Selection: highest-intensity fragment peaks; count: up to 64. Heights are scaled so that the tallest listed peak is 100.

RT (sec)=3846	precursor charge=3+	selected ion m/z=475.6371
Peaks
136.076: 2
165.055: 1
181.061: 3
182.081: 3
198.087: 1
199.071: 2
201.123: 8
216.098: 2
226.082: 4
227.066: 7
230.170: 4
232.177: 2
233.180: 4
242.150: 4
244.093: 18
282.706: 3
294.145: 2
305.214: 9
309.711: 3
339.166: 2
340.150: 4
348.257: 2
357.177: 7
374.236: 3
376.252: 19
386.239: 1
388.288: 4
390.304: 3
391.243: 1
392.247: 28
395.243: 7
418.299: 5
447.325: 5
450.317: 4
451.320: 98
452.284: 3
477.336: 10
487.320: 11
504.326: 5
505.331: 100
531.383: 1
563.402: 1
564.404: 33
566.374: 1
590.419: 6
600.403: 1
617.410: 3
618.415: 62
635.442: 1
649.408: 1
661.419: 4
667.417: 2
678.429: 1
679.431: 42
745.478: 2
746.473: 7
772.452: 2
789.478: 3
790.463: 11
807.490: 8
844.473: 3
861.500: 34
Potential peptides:
* [+304.2071]-SIIQDLK[+304.2071], 0.50
* [+304.2071]-SLLQDLK[+304.2071], 0.50
The sequence fits with Ile and with Leu.
Neutral mass: 1423.889 Da
Annotated peaks for the leading candidate: {"216.098": "internal-QD-28", "242.150": "internal-IQ", "244.093": "internal-QD", "282.706": "y2^2+", "305.214": "cleaved tag", "357.177": "internal-IQD", "392.247": "b1", "395.243": "y4-18^2+", "451.320": "y1", "477.336": "a2", "487.320": "b2-18", "505.331": "b2", "564.404": "y2", "590.419": "a3", "600.403": "b3-18", "618.415": "b3", "661.419": "y3-18", "679.431": "y3", "746.473": "b4", "789.478": "y4-18", "790.463": "y4-17", "807.490": "y4", "844.473": "b5-17", "861.500": "b5"}

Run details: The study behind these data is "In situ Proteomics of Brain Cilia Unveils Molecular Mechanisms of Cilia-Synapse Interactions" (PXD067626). Sample: Mus musculus. Experimental condition: extract: streptavidin-enriched biotinylated proteins; fraction: fraction 7. Digestion protease: trypsin. The fragmentation method was HCD.